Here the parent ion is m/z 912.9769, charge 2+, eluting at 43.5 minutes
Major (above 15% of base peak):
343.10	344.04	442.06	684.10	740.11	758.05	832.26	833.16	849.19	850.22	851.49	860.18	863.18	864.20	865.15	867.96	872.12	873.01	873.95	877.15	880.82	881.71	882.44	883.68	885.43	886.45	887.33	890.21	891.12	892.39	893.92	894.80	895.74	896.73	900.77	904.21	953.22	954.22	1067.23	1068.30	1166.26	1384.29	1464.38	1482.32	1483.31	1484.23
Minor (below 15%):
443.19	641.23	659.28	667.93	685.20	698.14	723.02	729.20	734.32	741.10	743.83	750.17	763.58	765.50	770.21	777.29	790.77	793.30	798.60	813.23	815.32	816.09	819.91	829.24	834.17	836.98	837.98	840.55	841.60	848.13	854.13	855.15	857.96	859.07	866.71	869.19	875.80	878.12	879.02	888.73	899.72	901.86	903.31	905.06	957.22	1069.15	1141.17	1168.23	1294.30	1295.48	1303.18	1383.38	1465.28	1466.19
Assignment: EAASATQVNPTAEIVPAR [99%]
Formula: C77H129N23O28
Precursor error: +0.8 ppm
Intensity explained: 25%
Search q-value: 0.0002
Stretches of unproven order: E1-A3, S4-A5, P10-A12, E13-I14, P16-R18
Fragment matches: {"343.10": "y3", "442.06": "y4", "684.10": "y6", "685.20": "y6 M+1", "698.14": "y13++", "740.11": "b8-H2O", "758.05": "b8", "777.29": "y15++", "854.13": "b9-H2O", "872.12": "b9", "953.22": "y9", "1067.23": "y10", "1141.17": "b12", "1166.26": "y11", "1294.30": "y12", "1295.48": "y12 M+1", "1383.38": "b14", "1464.38": "b15-H2O", "1465.28": "b15-H2O M+1", "1482.32": "b15", "1483.31": "b15 M+1"}

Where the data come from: Enzyme used for proteolysis: trypsin. The fragmentation method was CID. Expect fragment mass errors of up to 0.5 m/z.